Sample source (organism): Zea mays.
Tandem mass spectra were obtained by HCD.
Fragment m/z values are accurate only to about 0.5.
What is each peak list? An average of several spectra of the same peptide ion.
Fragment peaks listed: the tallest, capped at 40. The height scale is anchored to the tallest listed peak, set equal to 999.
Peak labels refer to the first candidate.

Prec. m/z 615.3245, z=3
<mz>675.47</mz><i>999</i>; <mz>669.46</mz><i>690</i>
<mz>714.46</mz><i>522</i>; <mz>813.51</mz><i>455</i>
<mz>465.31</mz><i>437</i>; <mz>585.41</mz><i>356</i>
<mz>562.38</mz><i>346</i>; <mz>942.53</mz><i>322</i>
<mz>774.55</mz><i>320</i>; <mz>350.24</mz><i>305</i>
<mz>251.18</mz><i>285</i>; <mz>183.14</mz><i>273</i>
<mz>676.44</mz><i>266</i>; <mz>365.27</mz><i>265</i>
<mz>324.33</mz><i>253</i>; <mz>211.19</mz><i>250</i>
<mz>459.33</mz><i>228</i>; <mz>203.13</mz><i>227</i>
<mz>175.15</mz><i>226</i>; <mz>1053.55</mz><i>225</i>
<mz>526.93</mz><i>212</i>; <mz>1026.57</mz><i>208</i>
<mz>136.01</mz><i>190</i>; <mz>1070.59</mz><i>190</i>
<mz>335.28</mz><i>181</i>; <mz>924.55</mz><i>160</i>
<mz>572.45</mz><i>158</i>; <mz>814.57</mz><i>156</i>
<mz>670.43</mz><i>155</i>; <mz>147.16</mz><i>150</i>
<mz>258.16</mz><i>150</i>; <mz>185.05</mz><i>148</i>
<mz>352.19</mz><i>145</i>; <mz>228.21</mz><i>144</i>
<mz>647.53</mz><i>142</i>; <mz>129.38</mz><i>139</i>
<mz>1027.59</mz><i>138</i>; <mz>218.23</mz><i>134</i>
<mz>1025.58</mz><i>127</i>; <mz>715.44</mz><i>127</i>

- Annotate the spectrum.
  147.16 [y1 +K] | 218.23 [y2 +A] | 365.27 [y3 +F] | 183.14 [y3++] | 585.41 [y5 +GY] | 714.46 [y6 +E] | 813.51 [y7 +V] | 942.53 [y8 +E] | 1070.59 [y9 +Q] | 251.18 [b2 +IH] | 350.24 [b3 +V] | 465.31 [b4 +D] | 562.38 [b5 +P] | 675.47 [b6 +I] | 774.55 [b7 +V] | 924.55 [y8-H2O] | 1053.55 [y9-NH3] | 526.93 [y9-H2O++] | 136.01 [imm(Y)] | 676.44 [b6 isotope] | 715.44 [y6 isotope] | 814.57 [y7 isotope]

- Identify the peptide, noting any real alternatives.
  IHVDPIVQEVEGYFAK - very high, 99%

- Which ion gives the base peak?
  m/z: 675.47 | Ion: b6 | Description: the first 6 residues (IHVDPI), charge 1+

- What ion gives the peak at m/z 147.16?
  The ion y1 gives the peak at m/z 147.16; it corresponds to the last residue (K), charge 1+.

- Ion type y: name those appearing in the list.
  y1, y2, y3, y5, y6, y7, y8 and y9.